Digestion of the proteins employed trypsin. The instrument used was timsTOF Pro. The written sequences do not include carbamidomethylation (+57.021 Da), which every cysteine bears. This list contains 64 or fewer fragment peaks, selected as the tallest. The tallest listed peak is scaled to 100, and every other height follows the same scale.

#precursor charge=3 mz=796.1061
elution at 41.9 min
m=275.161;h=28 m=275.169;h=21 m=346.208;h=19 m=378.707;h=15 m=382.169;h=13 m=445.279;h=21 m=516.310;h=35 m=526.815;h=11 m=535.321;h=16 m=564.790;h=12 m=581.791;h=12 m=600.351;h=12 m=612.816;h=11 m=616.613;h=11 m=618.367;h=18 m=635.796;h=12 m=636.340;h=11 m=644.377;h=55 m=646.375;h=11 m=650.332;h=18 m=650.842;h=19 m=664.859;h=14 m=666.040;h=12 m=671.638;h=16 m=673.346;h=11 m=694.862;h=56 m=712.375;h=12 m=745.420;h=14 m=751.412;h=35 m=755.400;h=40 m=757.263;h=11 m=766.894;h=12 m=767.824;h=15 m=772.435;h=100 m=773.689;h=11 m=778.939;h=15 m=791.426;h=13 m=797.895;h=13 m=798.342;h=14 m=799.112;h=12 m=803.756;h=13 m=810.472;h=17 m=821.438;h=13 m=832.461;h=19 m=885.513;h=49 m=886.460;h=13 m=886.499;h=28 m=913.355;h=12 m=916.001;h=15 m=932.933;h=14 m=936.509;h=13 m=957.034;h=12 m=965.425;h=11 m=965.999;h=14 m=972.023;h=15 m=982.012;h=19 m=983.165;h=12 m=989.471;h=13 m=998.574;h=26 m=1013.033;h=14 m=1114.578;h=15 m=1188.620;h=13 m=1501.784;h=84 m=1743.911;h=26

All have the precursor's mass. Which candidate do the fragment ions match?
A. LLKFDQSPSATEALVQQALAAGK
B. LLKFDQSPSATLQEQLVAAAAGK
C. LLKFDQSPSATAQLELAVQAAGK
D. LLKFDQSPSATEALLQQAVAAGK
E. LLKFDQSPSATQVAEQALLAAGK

D, LLKFDQSPSATEALLQQAVAAGK.

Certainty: 99%
Fragment ions:
772.435 y8
1501.784 b14
694.862 b13^2
644.377 y7
885.513 y9
755.400 y8-17
751.412 b14^2
516.310 y6
275.169 y3
445.279 y5
832.461 b7
346.208 y4
650.332 b12-18^2
535.321 y11^2
745.420 b6
1188.620 b11
821.438 y17^2
526.815 y11-17^2